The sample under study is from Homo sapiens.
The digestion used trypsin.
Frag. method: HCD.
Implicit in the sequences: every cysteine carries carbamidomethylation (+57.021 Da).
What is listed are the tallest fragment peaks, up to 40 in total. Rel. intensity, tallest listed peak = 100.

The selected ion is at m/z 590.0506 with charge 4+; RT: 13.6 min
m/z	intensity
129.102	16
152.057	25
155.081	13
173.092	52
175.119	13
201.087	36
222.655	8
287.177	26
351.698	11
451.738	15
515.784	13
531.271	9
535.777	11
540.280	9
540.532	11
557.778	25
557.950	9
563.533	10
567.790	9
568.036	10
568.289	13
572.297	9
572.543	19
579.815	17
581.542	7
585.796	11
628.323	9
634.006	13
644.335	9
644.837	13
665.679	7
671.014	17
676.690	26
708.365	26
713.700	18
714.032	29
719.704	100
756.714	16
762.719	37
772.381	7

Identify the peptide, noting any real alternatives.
{"AEEQARKEQEQKAEEERIR": "99%"}

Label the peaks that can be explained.
173.092 a2; 175.119 y1; 201.087 b2; 222.655 y3(2+); 287.177 y4(2+); 351.698 y5(2+); 451.738 y7(2+); 515.784 y8(2+); 579.815 y9(2+); 585.796 precursor-NH3(4+); 634.006 y15(3+); 644.335 y10(2+); 644.837 y10(2+) 13C; 676.690 y16(3+); 708.365 y11(2+); 719.704 y17(3+); 762.719 y18(3+)

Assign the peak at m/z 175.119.
The peak at m/z 175.119 is assigned to y1, which represents the last residue (R), charge 1+.

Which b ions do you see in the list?
b2.

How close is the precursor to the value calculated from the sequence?
Calc. m/z 590.0506, error +0.1 ppm.

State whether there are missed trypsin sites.
The number of missed sites is 4: after R6, K7, K12 and R17.